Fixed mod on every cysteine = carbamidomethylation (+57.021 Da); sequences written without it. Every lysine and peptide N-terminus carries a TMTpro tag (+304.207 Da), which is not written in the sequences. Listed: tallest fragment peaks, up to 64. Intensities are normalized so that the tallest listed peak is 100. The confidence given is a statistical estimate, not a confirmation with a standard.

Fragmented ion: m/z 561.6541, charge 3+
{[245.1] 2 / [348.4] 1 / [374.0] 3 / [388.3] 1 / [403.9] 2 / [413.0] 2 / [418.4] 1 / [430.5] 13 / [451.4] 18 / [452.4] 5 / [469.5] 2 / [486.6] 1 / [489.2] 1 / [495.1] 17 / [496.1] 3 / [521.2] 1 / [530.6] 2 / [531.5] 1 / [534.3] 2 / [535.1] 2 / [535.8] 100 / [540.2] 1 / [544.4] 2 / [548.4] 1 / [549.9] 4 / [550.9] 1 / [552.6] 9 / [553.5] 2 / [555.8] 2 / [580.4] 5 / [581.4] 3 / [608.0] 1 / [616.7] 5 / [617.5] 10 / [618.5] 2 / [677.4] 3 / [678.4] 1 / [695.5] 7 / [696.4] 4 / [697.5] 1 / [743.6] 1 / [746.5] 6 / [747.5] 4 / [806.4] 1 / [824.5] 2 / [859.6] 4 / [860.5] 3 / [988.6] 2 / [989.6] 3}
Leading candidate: LAQELEDEK 0.99
Modifications: only the fixed ones; Error: +1.3 ppm; Matched intensity: 45%; Species: Rattus norvegicus; Order not fixed by the main ion series: L1-Q3
Explained peaks:
- y1+, 451.4
- b6++, 495.1
- b5++, 430.5
- b3+, 617.5
- b7++, 552.6
- y3+, 695.5
- b4+, 746.5
- y1+ M+1, 452.4
- y2+, 580.4
- b5+, 859.6
- b4+ M+1, 747.5
- b4++, 374.0
- y3-H2O+, 677.4
- y2+ M+1, 581.4
- y4+, 824.5
- b6+, 988.6
- precursor-H2O+++, 555.8
- y5++, 469.5
- y4-H2O++, 403.9
- b3+ M+1, 618.5
- y3-H2O+ M+1, 678.4

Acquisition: The analysed material came from Rattus norvegicus. Experimental condition: material: neurointermediate lobe of pituitary; strain: Sprague Dawley; fraction: 12. Proteins were digested with trypsin. Fragmentation: CID; instrument: Orbitrap Fusion Lumos. Expect fragment mass errors of up to 0.5 m/z.